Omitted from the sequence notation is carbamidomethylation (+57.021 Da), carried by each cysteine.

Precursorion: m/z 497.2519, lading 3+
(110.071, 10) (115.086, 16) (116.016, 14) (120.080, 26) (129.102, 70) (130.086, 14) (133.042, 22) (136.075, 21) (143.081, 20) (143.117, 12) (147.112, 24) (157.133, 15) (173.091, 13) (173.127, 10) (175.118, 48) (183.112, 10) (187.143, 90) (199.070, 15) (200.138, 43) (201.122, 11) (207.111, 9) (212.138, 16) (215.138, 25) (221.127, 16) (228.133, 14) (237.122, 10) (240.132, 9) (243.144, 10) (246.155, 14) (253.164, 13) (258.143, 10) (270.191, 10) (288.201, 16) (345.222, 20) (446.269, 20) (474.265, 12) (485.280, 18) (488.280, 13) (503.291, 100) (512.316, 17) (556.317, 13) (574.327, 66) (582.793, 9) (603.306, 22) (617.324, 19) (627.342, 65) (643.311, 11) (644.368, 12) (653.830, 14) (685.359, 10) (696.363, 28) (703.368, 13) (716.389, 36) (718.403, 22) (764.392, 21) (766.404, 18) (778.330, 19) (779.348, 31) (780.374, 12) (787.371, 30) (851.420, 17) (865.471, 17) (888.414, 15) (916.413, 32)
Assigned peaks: y1 (175.118), y2 (246.155), y3 (345.222), y4 (446.269), y5 (503.291), y6 (574.327), y7 (703.368), b2 (270.191), b4 (512.316), b5 (627.342), b6 (787.371), b7 (916.413), y5-H2O (485.280), y5-H2O^2 (243.144), y6-H2O (556.317), y7-H2O (685.359), b2-NH3 (253.164), a7 (888.414), internal-GTV-H2O (240.132), internal-GTV (258.143), imm C(cam) (133.042)
Proposed sequence: LRIEDCEAGTVAR (confidence 0.99)
PTMs: only the fixed ones | Monoisotopic mass: 1488.7355 Da | Mass error: -1.1 ppm | Backbone bonds with an ion: 10 of 12 | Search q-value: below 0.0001 | From protein: Plectin b (LOC115567390, A0A671WSJ2) | Location: 1048-1060 | Species: Sparus aurata | Observed mass: 1488.734 Da | Residues the ladder does not order: L1-R2, I3-E4

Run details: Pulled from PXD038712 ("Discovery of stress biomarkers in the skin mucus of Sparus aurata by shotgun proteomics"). The biological material was derived from Sparus aurata. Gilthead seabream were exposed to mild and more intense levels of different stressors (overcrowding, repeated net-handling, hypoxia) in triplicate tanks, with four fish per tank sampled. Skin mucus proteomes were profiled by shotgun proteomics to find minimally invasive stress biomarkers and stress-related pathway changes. Recorded for this sample: material: skin mucus; treatment: hypoxia. Protein cleavage by trypsin. The measurements were made on Q Exactive.